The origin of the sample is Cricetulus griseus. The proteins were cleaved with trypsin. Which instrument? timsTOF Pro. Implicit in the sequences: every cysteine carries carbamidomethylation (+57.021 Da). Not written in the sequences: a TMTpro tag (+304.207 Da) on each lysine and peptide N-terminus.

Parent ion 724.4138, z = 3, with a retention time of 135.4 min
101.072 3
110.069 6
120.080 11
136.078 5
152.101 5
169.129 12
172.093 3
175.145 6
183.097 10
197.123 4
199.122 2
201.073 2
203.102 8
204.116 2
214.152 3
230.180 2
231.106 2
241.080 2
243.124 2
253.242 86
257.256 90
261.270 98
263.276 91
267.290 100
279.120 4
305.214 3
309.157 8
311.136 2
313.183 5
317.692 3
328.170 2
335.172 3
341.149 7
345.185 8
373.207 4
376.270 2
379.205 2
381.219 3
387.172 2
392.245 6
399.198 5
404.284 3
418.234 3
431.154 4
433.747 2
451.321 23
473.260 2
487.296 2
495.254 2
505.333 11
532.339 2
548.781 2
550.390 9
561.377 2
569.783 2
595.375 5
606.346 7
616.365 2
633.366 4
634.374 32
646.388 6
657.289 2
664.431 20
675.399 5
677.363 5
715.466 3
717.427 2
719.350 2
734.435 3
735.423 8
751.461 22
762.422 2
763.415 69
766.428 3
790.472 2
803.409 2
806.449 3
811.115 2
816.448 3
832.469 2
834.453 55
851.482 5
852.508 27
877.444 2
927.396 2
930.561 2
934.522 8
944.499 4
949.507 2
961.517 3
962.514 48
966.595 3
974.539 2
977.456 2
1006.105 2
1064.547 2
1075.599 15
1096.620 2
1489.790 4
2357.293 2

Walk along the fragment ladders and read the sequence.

The neutral mass calculated from the precursor m/z 724.4138 and charge 3+ is 2170.220 Da.

Series: y; read from: C-terminus; start: water plus a proton (19.018):
y1 451.321: +432.303 = K(+304.21)
y2 550.390: +99.069 = V
y3 664.431: +114.041 = N
y4 751.461: +87.030 = S
y5 852.508: +101.047 = T
y7 1096.620: +244.112 = possibly F + P, or L/I + M (order not shown)
Step from the final y ion to the whole peptide (MH+): 1074.61 = a gap, left open

b ladder, read from the N-terminal end, beginning with a proton (1.007):
b1 392.245: +391.238 = S with the terminal +304.21
b2 505.333: +113.088 = L/I
b3 634.374: +129.041 = E
b4 763.415: +129.041 = E
b5 834.453: +71.038 = A
b6 962.514: +128.061 = Q
b7 1075.599: +113.085 = L/I

From these steps alone: SLEEAQL[gap 244.112]TSNVK. I and L are not distinguished.

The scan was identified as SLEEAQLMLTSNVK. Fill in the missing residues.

- ML: calculated 244.125, observed 244.112
Its calculated mass is 2170.216 Da, and the precursor gives 2170.220.

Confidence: 99%
Matched peaks: 101.072 [Q immonium] | 305.214 [tag ion] | 392.245 [b1] | 451.321 [y1] | 505.333 [b2] | 550.390 [y2] | 616.365 [b3-H2O] | 634.374 [b3] | 664.431 [y3] | 734.435 [y4-NH3] | 735.423 [a4] | 751.461 [y4] | 763.415 [b4] | 816.448 [b5-H2O] | 834.453 [b5] | 852.508 [y5] | 934.522 [a6] | 944.499 [b6-H2O] | 962.514 [b6] | 1075.599 [b7] | 1096.620 [y7] | 1489.790 [b11-H2O]